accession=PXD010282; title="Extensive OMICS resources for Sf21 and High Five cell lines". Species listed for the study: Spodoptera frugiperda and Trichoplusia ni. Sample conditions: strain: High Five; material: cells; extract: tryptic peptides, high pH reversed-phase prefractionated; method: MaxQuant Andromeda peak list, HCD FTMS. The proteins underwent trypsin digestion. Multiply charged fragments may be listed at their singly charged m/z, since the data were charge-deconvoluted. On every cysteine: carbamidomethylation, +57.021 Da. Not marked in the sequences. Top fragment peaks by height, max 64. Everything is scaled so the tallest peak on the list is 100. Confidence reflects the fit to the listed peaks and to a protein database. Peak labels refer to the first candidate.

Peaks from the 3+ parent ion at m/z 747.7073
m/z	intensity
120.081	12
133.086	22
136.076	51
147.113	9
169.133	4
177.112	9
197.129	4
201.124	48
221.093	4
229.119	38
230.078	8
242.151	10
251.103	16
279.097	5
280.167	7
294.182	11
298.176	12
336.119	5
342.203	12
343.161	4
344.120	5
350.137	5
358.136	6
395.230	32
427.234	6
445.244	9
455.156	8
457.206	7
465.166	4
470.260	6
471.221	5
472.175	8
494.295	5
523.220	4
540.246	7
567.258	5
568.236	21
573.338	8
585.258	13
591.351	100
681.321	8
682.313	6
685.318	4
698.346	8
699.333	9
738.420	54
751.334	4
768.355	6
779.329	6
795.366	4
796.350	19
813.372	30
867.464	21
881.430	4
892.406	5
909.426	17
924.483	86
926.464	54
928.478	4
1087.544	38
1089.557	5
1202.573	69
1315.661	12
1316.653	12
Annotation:
120.081	immonium F
136.076	immonium Y
147.113	y1
169.133	internal PV-CO
197.129	internal PV
201.124	a2
221.093	internal YG
229.119	b2
230.078	internal ND
242.151	internal IQ
251.103	internal DY-CO
279.097	internal DY
280.167	internal PVT-H2O
294.182	y2
298.176	internal PVT
336.119	internal DYG
342.203	b3
343.161	internal DNI
344.120	internal NDN
350.137	internal YGE
358.136	internal QND
395.230	y3
445.244	internal FPVT
457.206	internal NDNI
465.166	internal DYGE
470.260	b4
471.221	internal IQND
494.295	y4
573.338	y5-H2O
591.351	y5
681.321	b6-H2O
682.313	b6-NH3
699.333	b6
738.420	y6
795.366	b7-H2O
796.350	b7-NH3
813.372	b7
867.464	y7
909.426	b8-NH3
924.483	y8
926.464	b8
1087.544	y9
1202.573	y10
1315.661	y11
Candidates:
* DIIQNDNILDYGEFPVTFK (0.99)
Modifications: none; Error: -0.0 ppm; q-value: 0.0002; Species: Trichoplusia ni; Neutral mass: 2240.100 Da